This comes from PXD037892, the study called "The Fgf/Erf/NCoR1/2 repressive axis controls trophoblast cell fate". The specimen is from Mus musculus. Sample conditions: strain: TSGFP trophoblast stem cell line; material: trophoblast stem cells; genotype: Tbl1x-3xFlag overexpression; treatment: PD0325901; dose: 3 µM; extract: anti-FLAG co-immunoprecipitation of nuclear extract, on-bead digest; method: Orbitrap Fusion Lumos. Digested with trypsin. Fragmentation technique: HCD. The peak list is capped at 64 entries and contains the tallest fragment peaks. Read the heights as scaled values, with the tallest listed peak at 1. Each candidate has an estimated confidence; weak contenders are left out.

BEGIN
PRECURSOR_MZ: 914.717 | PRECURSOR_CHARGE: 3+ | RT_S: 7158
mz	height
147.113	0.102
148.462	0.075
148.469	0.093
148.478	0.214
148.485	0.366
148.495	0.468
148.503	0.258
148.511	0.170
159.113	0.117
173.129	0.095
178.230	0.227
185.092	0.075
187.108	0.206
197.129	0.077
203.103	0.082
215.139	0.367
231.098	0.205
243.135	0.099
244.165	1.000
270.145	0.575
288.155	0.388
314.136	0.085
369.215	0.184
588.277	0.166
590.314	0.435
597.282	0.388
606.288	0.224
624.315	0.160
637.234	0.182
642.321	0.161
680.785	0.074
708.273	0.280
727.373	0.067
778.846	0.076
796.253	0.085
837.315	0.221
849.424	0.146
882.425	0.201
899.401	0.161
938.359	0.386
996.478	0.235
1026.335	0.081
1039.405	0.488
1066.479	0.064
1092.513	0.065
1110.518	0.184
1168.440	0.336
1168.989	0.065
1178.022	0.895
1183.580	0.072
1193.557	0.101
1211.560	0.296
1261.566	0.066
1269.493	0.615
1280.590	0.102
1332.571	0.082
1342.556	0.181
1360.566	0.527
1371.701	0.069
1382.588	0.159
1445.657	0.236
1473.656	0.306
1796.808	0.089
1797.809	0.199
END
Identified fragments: 147.113 = y1 | 244.165 = y2 | 637.234 = y5 | 708.273 = y6 | 837.315 = y7 | 938.359 = y8 | 1039.405 = y9 | 1168.440 = y10 | 1269.493 = y11 | 1382.588 = y12 | 243.135 = b2 | 642.321 = b5 | 996.478 = b8 | 1110.518 = b9 | 1211.560 = b10 | 606.288 = b10²⁺ | 1360.566 = b11 | 680.785 = b11²⁺ | 1473.656 = b12 | 624.315 = b5-H2O | 849.424 = b7-H2O | 1092.513 = b9-H2O | 1193.557 = b10-H2O | 597.282 = b10-H2O²⁺ | 1342.556 = b11-H2O | 778.846 = b13-H2O²⁺ | 215.139 = a2 | 1183.580 = a10 | 1332.571 = a11 | 1445.657 = a12 | 185.092 = int TT-H2O | 203.103 = int TT | 231.098 = int TE
Top hit: ELENRPQENTC[+45.9877]ITETTEAC[+45.9877]EDPK (confidence 0.99)
Molecular formula: C108H176N30O45S4
Intensity explained: 56%
Backbone bonds with an ion: 15 of 22
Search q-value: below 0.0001
Protein match: DnaJ homolog subfamily C member 21 (Dnajc21, E9Q8D0)
Taxon: Mus musculus
Precursor neutral mass: 2741.129 Da